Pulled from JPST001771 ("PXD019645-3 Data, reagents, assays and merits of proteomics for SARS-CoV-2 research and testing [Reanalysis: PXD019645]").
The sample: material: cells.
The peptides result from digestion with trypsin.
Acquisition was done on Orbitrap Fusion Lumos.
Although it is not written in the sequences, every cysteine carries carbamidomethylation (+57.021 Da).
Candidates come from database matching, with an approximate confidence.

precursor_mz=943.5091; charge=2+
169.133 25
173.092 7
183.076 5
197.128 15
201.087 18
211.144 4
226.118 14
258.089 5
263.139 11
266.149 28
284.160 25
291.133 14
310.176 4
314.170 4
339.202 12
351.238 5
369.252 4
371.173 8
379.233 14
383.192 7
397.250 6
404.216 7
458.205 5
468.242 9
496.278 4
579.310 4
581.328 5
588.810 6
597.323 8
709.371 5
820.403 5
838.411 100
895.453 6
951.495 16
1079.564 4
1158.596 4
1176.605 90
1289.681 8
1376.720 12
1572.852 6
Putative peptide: EALPVSLPQIPCLSSFK
Certainty: high, 99%
Other candidates: none
Modifications: only the fixed ones
Monoisotopic mass: 1885.0019 Da
Precursor error: +0.9 ppm
Matched intensity: 84%
Bond coverage: 9 of 16
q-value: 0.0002
Precursor neutral mass: 1885.004 Da
Order not fixed by the main ion series: E1-A2, P4-V5, P8-Q9, P11-C12, S14-K17
Fragment matches:
| m/z | ion |
|---|---|
| 169.133 | PV-CO internal |
| 173.092 | a2+ |
| 183.076 | b2-H2O+ |
| 197.128 | PV internal |
| 201.087 | b2+ |
| 211.144 | LP internal |
| 226.118 | PQ internal |
| 258.089 | PC internal |
| 266.149 | PVS-H2O internal |
| 284.160 | PVS internal |
| 314.170 | b3+ |
| 339.202 | LPQ internal |
| 371.173 | IPC internal |
| 458.205 | PCLS internal |
| 468.242 | y4+ |
| 579.310 | b6-H2O+ |
| 581.328 | y5+ |
| 588.810 | y10++ |
| 597.323 | b6+ |
| 709.371 | PQIPCL internal |
| 820.403 | y7-H2O+ |
| 838.411 | y7+ |
| 951.495 | y8+ |
| 1158.596 | y10-H2O+ |
| 1176.605 | y10+ |
| 1289.681 | y11+ |
| 1376.720 | y12+ |
| 1572.852 | y14+ |